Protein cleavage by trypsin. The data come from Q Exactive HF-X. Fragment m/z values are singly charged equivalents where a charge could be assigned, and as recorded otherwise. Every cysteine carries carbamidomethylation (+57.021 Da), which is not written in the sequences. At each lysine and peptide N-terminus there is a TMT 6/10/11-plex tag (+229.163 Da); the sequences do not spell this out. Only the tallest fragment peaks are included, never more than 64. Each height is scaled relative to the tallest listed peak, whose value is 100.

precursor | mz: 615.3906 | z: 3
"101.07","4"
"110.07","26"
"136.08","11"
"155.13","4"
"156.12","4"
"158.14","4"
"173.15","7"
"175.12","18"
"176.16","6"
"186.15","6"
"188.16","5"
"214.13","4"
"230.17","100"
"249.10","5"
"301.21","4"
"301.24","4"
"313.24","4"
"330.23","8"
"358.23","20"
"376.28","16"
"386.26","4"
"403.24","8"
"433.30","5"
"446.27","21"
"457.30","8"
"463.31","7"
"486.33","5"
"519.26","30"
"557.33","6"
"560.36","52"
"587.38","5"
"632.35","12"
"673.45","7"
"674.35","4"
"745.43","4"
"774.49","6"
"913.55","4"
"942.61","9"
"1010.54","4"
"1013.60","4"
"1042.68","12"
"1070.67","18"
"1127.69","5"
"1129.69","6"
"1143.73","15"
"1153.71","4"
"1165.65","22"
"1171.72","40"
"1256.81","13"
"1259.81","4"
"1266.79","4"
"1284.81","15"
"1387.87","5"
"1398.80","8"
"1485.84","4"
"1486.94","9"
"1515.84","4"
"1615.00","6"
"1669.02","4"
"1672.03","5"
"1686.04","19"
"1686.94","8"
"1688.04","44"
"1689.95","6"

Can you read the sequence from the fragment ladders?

Neutral mass 1843.150 Da (precursor m/z 615.3906, 3+).

Beginning at water plus a proton (19.018), read the y ions from the C-terminus:
y1 376.28: +357.26 = K(+229.16)
y2 463.31: +87.03 = S
y3 560.36: +97.05 = P
y4 673.45: +113.09 = L/I
y5 774.49: +101.04 = T
y7 1259.81: +485.32 = a gap, perhaps K(+229.16) + Q
y8 1387.87: +128.06 = Q
y9 1486.94: +99.07 = V
Remainder from the last y ion to MH+: 357.22 = Q with the terminal +229.16

b series, N-terminal end first, starting from the mass of a proton (1.007):
b1 358.23: +357.22 = Q with the terminal +229.16
b2 457.30: +99.07 = V
b4 942.61: +485.31 = a gap, perhaps K(+229.16) + Q
b5 1070.67: +128.06 = Q
b6 1171.72: +101.05 = T
b7 1284.81: +113.09 = L/I
Spacing between the final b ion and MH+ minus water: 541.34 = a gap that this step does not resolve

Between the cleavages of b 942.61 and y 1259.81, by the precursor mass: 357.26 = K(+229.16)

The matching sequence is QVQKQTLPSK, which has a calculated mass of 1843.150 Da. The steps do not tell L from I, so the letters chosen there are not shown by the ladders.

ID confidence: confident
Marked peaks:
230.17  cleaved tag
560.36  y3
1171.72  b6
358.23  b1
1070.67  b5
376.28  y1
1143.73  a6
1284.81  b7
1256.81  a7
1042.68  a5
942.61  b4
1486.94  y9
330.23  a1
457.30  b2
673.45  y4
463.31  y2
774.49  y5
1387.87  y8
1266.79  b7-H2O
1259.81  y7
1153.71  b6-H2O
101.07  Imm-Q